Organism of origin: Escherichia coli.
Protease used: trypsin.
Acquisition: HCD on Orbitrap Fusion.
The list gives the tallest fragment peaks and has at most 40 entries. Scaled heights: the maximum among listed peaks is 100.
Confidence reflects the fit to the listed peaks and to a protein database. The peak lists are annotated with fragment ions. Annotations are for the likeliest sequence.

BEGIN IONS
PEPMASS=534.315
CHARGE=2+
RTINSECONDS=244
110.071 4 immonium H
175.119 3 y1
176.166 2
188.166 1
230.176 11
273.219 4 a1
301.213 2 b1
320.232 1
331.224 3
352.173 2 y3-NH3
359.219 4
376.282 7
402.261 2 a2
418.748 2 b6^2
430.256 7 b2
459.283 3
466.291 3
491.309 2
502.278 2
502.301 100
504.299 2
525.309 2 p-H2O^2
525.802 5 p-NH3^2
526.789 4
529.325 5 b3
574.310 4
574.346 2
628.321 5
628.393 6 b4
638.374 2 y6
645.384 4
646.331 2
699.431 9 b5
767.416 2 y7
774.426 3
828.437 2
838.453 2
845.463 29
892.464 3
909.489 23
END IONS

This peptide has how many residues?
Residue count: 8.

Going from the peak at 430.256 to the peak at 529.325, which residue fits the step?
The difference is 99.069, which corresponds to valine (V), residue mass 99.068.

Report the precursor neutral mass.
(m/z − 1.00728) × 2 = 1066.615 Da.

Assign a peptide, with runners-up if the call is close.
{"[TMT6plex]-AEVVAHGR": 0.99}

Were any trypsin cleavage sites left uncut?
The peptide contains none.

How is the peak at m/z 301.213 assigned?
The peak at m/z 301.213 is the ion b1, which here means the first residue (A), charge 1+.

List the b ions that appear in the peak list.
b1, b2, b3, b4, b5 and b6.